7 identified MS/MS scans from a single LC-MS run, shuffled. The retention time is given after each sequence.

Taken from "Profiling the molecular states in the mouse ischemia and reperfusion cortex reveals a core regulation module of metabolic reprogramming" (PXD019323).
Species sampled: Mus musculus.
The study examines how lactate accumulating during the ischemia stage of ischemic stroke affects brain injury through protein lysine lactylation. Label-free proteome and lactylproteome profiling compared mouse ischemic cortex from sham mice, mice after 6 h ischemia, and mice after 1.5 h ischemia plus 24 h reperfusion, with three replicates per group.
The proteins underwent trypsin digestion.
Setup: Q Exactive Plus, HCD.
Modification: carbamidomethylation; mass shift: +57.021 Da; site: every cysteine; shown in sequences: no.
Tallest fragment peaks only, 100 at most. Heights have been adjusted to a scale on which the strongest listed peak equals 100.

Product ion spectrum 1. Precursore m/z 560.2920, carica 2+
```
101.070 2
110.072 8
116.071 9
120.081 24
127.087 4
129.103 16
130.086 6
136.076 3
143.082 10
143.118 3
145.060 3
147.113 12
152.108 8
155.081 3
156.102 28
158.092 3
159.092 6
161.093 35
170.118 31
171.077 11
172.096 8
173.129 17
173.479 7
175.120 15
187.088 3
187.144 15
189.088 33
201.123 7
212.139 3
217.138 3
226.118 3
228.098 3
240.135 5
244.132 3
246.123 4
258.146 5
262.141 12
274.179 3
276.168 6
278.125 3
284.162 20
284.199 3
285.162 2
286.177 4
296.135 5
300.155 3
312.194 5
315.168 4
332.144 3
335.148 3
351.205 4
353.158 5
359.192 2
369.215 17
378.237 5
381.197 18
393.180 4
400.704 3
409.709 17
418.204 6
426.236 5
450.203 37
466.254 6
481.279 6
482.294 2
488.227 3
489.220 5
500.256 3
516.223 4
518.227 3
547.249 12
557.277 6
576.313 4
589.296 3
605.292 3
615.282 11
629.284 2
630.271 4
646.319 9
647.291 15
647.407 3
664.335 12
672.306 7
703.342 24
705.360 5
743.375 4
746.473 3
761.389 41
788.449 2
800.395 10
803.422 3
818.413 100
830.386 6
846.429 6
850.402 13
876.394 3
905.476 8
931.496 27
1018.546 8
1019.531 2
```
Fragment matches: 147.113 (y1); 262.141 (y2); 393.180 (y3); 450.203 (y4); 664.335 (y5); 761.389 (y6); 381.197 (y6++); 818.413 (y7); 409.709 (y7++); 931.496 (y8); 466.254 (y8++); 189.088 (b2); 359.192 (b4); 129.103 (y1-H2O); 130.086 (y1-NH3); 244.132 (y2-H2O); 646.319 (y5-H2O); 743.375 (y6-H2O); 800.395 (y7-H2O); 400.704 (y7-H2O++); 171.077 (b2-H2O); 284.162 (b3-H2O); 161.093 (a2); 274.179 (a3); 127.087 (internal-GP-CO); 155.081 (internal-GP); 173.129 (internal-SL-CO); 201.123 (internal-SL); 240.135 (internal-SLG-H2O); 258.146 (internal-SLG); 284.199 (internal-PK[hydroxyisobutyryl]-CO); 312.194 (internal-PK[hydroxyisobutyryl]); 369.215 (internal-GPK[hydroxyisobutyryl]); 426.236 (internal-GPK[hydroxyisobutyryl]G); 500.256 (internal-PK[hydroxyisobutyryl]GM); 518.227 (internal-K[hydroxyisobutyryl]GMD); 615.282 (internal-PK[hydroxyisobutyryl]GMD)
Hits: {"TSLGPK[hydroxyisobutyryl]GMDK": 0.90}
Elution time: 15.2 minutes

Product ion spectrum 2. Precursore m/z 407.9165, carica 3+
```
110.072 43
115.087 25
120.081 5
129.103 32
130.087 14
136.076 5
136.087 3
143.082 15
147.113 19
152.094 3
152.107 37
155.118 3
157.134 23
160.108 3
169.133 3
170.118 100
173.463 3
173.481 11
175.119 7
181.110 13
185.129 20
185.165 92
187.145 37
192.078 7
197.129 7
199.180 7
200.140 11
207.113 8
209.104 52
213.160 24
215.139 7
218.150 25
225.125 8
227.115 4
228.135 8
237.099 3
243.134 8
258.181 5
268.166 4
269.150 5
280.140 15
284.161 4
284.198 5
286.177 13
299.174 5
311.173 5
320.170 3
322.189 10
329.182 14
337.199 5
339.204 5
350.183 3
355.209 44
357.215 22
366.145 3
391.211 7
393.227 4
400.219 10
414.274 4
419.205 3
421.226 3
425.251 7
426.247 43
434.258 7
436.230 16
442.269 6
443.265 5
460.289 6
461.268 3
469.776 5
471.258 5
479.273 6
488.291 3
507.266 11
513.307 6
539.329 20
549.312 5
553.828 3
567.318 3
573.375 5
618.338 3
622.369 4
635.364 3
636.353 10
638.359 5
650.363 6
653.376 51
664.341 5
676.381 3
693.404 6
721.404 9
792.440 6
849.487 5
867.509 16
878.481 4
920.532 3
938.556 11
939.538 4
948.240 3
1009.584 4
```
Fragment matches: 147.113 (y1); 218.150 (y2); 355.209 (y3); 426.247 (y4); 539.329 (y5); 653.376 (y6); 867.509 (y7); 434.258 (y7++); 469.776 (y8++); 1009.584 (y9); 213.160 (b2); 284.198 (b3); 129.103 (y1-H2O); 130.087 (y1-NH3); 200.140 (y2-H2O); 337.199 (y3-H2O); 636.353 (y6-NH3); 185.165 (a2); 280.140 (internal-AHA); 299.174 (internal-NIA); 322.189 (internal-IAH); 357.215 (internal-AAK[hydroxyisobutyryl]); 393.227 (internal-IAHA); 400.219 (internal-AK[hydroxyisobutyryl]N); 436.230 (internal-NIAH); 442.269 (internal-K[hydroxyisobutyryl]NI); 471.258 (internal-AAK[hydroxyisobutyryl]N); 513.307 (internal-AK[hydroxyisobutyryl]NI); 110.072 (immonium H)
Hits: {"VLAAK[hydroxyisobutyryl]NIAHAK": 0.90}
Elution time: 14.5 minutes

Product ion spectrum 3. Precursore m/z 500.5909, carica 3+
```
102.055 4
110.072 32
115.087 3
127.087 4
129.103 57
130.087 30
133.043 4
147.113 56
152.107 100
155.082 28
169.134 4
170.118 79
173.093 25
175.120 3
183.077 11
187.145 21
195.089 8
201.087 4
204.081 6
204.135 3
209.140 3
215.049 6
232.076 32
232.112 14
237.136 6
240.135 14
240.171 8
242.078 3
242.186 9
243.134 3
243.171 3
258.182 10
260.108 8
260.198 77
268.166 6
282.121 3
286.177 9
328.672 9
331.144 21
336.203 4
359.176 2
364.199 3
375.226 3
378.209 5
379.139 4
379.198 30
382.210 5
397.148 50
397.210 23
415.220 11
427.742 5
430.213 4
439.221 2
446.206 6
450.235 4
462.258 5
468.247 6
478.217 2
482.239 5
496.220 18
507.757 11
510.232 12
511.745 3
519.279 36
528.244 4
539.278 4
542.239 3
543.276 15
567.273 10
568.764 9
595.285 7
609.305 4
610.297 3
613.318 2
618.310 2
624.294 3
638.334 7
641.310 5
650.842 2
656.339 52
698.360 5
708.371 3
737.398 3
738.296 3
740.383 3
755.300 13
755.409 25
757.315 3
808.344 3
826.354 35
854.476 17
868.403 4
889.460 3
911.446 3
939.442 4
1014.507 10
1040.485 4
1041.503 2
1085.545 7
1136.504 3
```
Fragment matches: 147.113 (y1); 260.198 (y2); 375.226 (y3); 462.258 (y4); 519.279 (y5); 656.339 (y6); 328.672 (y6++); 755.409 (y7); 378.209 (y7++); 854.476 (y8); 427.742 (y8++); 1014.507 (y9); 507.757 (y9++); 1085.545 (y10); 543.276 (y10++); 201.087 (b2); 415.220 (b3); 129.103 (y1-H2O); 130.087 (y1-NH3); 242.186 (y2-H2O); 243.171 (y2-NH3); 638.334 (y6-H2O); 737.398 (y7-H2O); 183.077 (b2-H2O); 397.210 (b3-H2O); 468.247 (b4-H2O); 482.239 (b8-H2O++); 102.055 (a1); 173.093 (a2); 282.121 (internal-HGS); 331.144 (internal-ACV); 336.203 (internal-VVH); 359.176 (internal-CVV); 397.148 (internal-HGSD); 430.213 (internal-ACVV); 446.206 (internal-K[hydroxyisobutyryl]AC); 110.072 (immonium H); 133.043 (immonium C(cam))
Hits: {"EAK[hydroxyisobutyryl]ACVVHGSDLK": 0.90}
Elution time: 12.8 minutes

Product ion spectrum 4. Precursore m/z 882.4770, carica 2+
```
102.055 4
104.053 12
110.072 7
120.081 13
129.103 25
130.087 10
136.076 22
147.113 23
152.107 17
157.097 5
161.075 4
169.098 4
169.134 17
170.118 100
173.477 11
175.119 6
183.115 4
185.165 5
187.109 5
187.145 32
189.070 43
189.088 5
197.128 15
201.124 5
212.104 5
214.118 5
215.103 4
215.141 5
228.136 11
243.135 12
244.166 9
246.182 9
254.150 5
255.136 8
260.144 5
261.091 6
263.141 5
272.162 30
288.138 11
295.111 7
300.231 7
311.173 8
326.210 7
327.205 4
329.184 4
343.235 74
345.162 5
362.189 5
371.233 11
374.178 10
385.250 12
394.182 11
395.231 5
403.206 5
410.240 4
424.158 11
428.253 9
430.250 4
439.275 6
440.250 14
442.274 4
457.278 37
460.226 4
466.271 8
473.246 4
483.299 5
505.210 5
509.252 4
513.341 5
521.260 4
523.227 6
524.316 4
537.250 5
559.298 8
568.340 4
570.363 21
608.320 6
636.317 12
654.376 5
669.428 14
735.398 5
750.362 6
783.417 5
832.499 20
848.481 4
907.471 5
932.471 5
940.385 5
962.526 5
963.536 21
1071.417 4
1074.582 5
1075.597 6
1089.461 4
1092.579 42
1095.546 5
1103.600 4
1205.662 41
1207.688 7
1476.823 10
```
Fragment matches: 147.113 (y1); 246.182 (y2); 343.235 (y3); 457.278 (y4); 570.363 (y5); 669.428 (y6); 832.499 (y7); 963.536 (y8); 1092.579 (y9); 1205.662 (y10); 1476.823 (y12); 189.070 (b2); 288.138 (b3); 345.162 (b4); 559.298 (b5); 129.103 (y1-H2O); 130.087 (y1-NH3); 326.210 (y3-NH3); 440.250 (y4-NH3); 161.075 (a2); 260.144 (a3); 157.097 (internal-GV); 169.134 (internal-PV-CO); 197.128 (internal-PV); 212.104 (internal-NP); 214.118 (internal-GVG); 215.141 (internal-LE-CO); 228.136 (internal-LN); 243.135 (internal-LE); 244.166 (internal-GK[hydroxyisobutyryl]-CO); 261.091 (internal-EM); 263.141 (internal-YV); 272.162 (internal-GK[hydroxyisobutyryl]); 295.111 (internal-MY); 311.173 (internal-NPV); 327.205 (internal-VLN); 371.233 (internal-VGK[hydroxyisobutyryl]); 374.178 (internal-LEM); 394.182 (internal-MYV); 424.158 (internal-EMY); 428.253 (internal-GVGK[hydroxyisobutyryl]); 523.227 (internal-EMYV); 102.055 (immonium E); 104.053 (immonium M); 136.076 (immonium Y)
Hits: {"MGVGK[hydroxyisobutyryl]LEMYVLNPVK": 0.90}
Elution time: 45.5 minutes

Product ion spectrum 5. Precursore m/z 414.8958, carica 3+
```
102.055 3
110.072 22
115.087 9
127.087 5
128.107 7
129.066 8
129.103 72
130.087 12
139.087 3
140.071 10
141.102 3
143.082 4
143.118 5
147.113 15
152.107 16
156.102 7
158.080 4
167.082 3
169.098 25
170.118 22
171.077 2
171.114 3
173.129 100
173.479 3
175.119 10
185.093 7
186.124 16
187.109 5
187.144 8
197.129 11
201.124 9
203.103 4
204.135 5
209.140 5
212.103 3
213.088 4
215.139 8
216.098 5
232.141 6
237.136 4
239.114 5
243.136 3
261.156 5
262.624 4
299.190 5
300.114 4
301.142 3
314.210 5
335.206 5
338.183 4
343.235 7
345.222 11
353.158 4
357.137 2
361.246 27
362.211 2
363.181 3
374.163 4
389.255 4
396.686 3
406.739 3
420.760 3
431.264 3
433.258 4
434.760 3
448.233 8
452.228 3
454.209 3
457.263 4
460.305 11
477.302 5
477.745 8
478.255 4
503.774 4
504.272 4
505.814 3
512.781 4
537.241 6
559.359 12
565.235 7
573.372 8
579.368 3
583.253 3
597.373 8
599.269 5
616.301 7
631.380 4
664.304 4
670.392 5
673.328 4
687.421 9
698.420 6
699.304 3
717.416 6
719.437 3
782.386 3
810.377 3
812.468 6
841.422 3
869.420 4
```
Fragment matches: 147.113 (y1); 361.246 (y2); 597.373 (y4); 299.190 (y4++); 698.420 (y5); 812.468 (y6); 406.739 (y6++); 457.263 (y7++); 201.124 (b2); 129.103 (y1-H2O); 130.087 (y1-NH3); 343.235 (y2-H2O); 512.781 (y8-H2O++); 173.129 (a2); 338.183 (internal-THV); 353.158 (internal-NTH); 452.228 (internal-NTHV); 454.209 (internal-TNTH); 102.055 (immonium E); 110.072 (immonium H)
Hits: {"SLETNTHVK[hydroxyisobutyryl]K": 0.90}
Elution time: 7.9 minutes

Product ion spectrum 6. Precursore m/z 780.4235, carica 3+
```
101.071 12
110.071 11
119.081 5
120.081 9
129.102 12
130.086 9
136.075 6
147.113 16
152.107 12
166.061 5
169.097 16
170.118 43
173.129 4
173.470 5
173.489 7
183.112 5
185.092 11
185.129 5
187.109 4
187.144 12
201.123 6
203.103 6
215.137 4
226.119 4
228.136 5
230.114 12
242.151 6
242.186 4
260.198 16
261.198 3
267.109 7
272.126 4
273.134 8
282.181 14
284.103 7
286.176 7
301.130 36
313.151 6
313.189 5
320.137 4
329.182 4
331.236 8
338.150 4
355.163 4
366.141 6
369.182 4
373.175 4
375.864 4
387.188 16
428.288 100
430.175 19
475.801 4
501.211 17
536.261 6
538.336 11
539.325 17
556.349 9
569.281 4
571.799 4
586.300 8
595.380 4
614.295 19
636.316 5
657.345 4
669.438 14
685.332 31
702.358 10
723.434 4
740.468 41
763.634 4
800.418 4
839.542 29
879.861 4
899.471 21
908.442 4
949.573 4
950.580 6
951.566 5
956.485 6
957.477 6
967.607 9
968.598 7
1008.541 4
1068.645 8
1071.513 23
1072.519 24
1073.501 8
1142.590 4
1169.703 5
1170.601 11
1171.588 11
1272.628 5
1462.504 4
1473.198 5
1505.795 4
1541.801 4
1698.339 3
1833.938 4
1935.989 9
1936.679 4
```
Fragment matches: 147.113 (y1); 260.198 (y2); 331.236 (y3); 428.288 (y4); 556.349 (y5); 669.438 (y6); 740.468 (y7); 839.542 (y8); 967.607 (y9); 1068.645 (y10); 1169.703 (y11); 301.130 (b2); 430.175 (b3); 501.211 (b4); 614.295 (b5); 685.332 (b6); 899.471 (b7); 956.485 (b8); 1071.513 (b9); 536.261 (b9++); 636.316 (b11++); 800.418 (b14++); 129.102 (y1-H2O); 130.086 (y1-NH3); 242.186 (y2-H2O); 539.325 (y5-NH3); 723.434 (y7-NH3); 950.580 (y9-NH3); 273.134 (a2); 586.300 (a5); 169.097 (internal-PA); 173.129 (internal-VT-CO); 183.112 (internal-VT-H2O); 185.092 (internal-TT-H2O); 185.129 (internal-AL); 201.123 (internal-VT); 203.103 (internal-TT); 226.119 (internal-QP); 228.136 (internal-QV); 230.114 (internal-TQ); 242.151 (internal-LQ); 267.109 (internal-HE); 272.126 (internal-GDV); 282.181 (internal-PAL); 286.176 (internal-AK[hydroxyisobutyryl]); 313.189 (internal-ALQ); 320.137 (internal-HEA-H2O); 329.182 (internal-TQV); 338.150 (internal-HEA); 373.175 (internal-GDVT); 387.188 (internal-K[hydroxyisobutyryl]GD); 101.071 (immonium Q); 110.071 (immonium H); 136.075 (immonium Y); 1072.519 (b9 iso1)
Hits: {"YHEALAK[hydroxyisobutyryl]GDVTTQVALQPALK": 0.90}
Elution time: 29.3 minutes

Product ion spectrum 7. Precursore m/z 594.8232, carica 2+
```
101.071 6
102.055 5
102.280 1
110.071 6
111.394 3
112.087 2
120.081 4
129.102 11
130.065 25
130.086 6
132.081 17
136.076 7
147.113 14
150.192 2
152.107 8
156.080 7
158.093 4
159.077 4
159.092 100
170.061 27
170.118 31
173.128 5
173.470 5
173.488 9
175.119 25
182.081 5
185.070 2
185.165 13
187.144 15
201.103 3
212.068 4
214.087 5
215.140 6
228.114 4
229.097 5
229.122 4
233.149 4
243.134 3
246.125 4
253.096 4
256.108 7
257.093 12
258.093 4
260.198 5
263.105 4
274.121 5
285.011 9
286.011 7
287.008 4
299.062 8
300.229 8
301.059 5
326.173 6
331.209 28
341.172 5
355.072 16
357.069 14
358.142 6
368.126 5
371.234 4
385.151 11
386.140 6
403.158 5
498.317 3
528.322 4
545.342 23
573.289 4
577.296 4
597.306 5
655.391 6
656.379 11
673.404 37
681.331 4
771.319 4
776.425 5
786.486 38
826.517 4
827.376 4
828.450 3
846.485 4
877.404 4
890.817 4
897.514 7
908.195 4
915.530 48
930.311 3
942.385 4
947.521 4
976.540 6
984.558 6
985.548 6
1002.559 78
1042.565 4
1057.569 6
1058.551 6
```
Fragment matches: 175.119 (y1); 331.209 (y3); 545.342 (y4); 673.404 (y5); 786.486 (y6); 915.530 (y7); 1002.559 (y8); 274.121 (b2); 403.158 (b3); 158.093 (y1-NH3); 528.322 (y4-NH3); 656.379 (y5-NH3); 897.514 (y7-H2O); 984.558 (y8-H2O); 985.548 (y8-NH3); 256.108 (b2-H2O); 385.151 (b3-H2O); 246.125 (a2); 215.140 (internal-EI-CO); 243.134 (internal-EI); 101.071 (immonium Q); 102.055 (immonium E); 112.087 (immonium R-NH3); 159.092 (immonium W)
Hits: {"WSEIQK[hydroxyisobutyryl]GVR": 0.90}
Elution time: 19.5 minutes